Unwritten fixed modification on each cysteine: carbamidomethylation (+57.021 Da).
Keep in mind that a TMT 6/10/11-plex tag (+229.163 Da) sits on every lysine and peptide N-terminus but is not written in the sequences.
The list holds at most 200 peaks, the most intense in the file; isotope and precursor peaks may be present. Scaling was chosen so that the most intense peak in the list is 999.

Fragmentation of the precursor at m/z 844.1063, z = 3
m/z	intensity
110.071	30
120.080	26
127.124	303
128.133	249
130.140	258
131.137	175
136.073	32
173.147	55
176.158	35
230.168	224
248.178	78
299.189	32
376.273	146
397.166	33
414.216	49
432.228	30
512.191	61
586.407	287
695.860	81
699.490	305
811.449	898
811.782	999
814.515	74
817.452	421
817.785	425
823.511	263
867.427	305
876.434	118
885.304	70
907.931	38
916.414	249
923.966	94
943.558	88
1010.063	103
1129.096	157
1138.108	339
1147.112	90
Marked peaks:
811.782 parent-H3PO4+++ 13C
811.449 parent-H3PO4+++
867.427 b11-H3PO4++
699.490 y4
127.124 reporter
586.407 y3
823.511 y10++
130.140 reporter
916.414 b11++
128.133 reporter
230.168 cleaved tag
131.137 reporter
376.273 y1
1010.063 y13++
923.966 b12-H3PO4++
943.558 y6
695.860 b8-H3PO4++
814.515 y5
885.304 b5
512.191 b2
414.216 b2-H3PO4
397.166 b1
120.080 F immonium
Interpretation: S[Phospho]DEEDFVKVEDLPLK (confidence 0.99)
Modifications: phosphorylation on S1
Theoretical neutral mass: 2529.3224 Da
Cleavages seen: 8 of 14
From protein: Pericentriolar material 1 protein (PCM1, Q15154)
Protein's organism: Homo sapiens
Precursor neutral mass: 2529.297 Da

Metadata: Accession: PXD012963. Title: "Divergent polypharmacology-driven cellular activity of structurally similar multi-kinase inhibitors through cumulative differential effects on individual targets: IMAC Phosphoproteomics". Species: Homo sapiens. Conditions of this sample: strain: NCI-H1155; material: cells; health: lung cancer cell line; dose: 1 µM; time: 3 h; extract: IMAC phosphopeptide enrichment; tmt channels: DMSO vehicle, foretinib, cabozantinib (duplicates each). Peptides were generated by digestion with trypsin. MS/MS acquired on Q Exactive.